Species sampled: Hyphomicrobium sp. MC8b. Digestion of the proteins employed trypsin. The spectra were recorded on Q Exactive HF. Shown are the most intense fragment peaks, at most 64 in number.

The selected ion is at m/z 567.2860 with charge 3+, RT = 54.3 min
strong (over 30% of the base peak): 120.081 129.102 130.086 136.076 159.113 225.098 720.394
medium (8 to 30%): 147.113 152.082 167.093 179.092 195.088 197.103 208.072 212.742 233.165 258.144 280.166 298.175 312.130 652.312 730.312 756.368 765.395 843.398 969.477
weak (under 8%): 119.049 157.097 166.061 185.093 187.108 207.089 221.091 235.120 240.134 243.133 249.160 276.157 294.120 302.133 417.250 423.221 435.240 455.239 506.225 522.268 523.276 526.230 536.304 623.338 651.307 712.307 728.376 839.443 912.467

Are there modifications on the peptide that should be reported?
No, nothing to report.

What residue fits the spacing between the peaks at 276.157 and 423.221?
The spacing comes out at 147.064. That corresponds to phenylalanine (F), residue mass 147.068.

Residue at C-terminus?
Lysine (K)

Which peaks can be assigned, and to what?
imm(F) 120.081; y1-H2O 129.102; y1-NH3 130.086; y1 147.113; PS-CO internal 157.097; SV-CO internal 159.113; PS internal 185.093; SV internal 187.108; a2 197.103; b2-H2O 207.089; b2 225.098; HP internal 235.120; y2-H2O 258.144; y2 276.157; PSL-H2O internal 280.166; b3-H2O 294.120; PSL internal 298.175; SVD internal 302.133; b3 312.130; y3 423.221; FGIH internal 455.239; b5 526.230; y4 536.304; y5 623.338; b7-H2O 712.307; y6 720.394; b7 730.312; y7-H2O 839.443; b8 843.398

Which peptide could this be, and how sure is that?
SHSVDFGIHPSLFEK
Probability correct: 0.99